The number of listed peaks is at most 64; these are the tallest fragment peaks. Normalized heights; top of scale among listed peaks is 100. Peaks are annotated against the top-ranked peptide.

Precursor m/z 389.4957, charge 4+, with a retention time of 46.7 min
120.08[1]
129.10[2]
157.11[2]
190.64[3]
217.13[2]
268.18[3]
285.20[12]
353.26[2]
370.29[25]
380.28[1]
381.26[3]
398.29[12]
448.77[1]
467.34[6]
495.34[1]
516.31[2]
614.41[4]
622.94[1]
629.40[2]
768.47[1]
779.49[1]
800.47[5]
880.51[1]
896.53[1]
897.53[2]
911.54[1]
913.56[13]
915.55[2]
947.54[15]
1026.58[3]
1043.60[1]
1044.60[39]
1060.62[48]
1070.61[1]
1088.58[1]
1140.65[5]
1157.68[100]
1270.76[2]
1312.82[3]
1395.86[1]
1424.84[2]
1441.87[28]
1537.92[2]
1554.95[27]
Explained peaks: 1157.68 is y9; 1060.62 is y8; 1554.95 is p; 370.29 is a3; 913.56 is y7; 398.29 is b3; 285.20 is b2; 467.34 is a4; 1140.65 is y9-NH3; 190.64 is b3-H2O²⁺; 381.26 is b3-NH3; 268.18 is b2-NH3; 1270.76 is y10; 629.40 is y5; 516.31 is y4; 448.77 is y7-NH3²⁺; 495.34 is b4; 896.53 is y7-NH3; 120.08 is imm. F; 768.47 is y6-NH3; 380.28 is b3-H2O; 1043.60 is y8-NH3
Proposed sequence: RKLPFQRLVREI (confidence 99%)
Modified residues: none; Chemical formula: C71H123N23O16; Theoretical neutral mass: 1553.9518 Da; Precursor mass error: +1.2 ppm; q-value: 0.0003; Neutral mass: 1553.954 Da; Residues the ladder does not order: R1-K2, Q6-R7, V9-I12

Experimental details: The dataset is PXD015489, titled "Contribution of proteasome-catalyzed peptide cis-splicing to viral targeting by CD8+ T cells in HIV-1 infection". Organism: Homo sapiens. These peptides were analyzed without prior protease digestion. Source instrument: Orbitrap Fusion Lumos.